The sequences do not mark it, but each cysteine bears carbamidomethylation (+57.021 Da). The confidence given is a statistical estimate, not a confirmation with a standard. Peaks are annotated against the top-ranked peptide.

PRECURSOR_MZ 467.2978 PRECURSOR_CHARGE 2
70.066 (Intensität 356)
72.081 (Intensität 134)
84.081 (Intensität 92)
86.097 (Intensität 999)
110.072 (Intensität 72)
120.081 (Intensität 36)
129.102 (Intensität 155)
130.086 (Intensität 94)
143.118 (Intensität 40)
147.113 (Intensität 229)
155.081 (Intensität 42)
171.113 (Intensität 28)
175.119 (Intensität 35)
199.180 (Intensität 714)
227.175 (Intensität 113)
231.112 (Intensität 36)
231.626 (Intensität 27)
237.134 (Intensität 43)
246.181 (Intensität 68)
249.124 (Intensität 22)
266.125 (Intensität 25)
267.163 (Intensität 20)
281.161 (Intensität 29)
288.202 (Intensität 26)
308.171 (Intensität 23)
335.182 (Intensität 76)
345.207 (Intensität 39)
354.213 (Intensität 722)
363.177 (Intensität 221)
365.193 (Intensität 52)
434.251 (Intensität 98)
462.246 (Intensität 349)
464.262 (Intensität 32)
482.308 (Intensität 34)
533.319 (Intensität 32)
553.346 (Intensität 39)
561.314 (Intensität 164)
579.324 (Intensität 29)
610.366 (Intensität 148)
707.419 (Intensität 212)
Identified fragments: 86.10 = Imm-L/I, 354.21 = y7++, 199.18 = a2, 70.07 = Imm-P, 462.25 = PGAHV internal, 147.11 = y1, 363.18 = PGAH internal, 707.42 = y7, 561.31 = PGAHVV internal, 129.10 = y1-H2O, 610.37 = y6, 72.08 = Imm-V, 227.18 = b2, 130.09 = y1-NH3, 84.08 = Imm-K-NH3, 110.07 = Imm-H, 246.18 = y2, 365.19 = GAHV internal, 237.13 = HV internal, 155.08 = PG internal, 553.35 = y5, 482.31 = y4, 266.13 = GAH internal, 308.17 = AHV internal
Candidate: LIPGAHVVK
Assignment confidence: almost certain
Other possibilities: none in contention
Mods: none
Calculated mass: 932.5807 Da
Intensity explained: 89%
Taxon: Sparus aurata
Precursor neutral mass: 932.581 Da

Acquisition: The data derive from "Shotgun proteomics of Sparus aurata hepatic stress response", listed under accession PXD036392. This one is from Sparus aurata. Digestion enzyme: trypsin. The measurements were made on Q Exactive.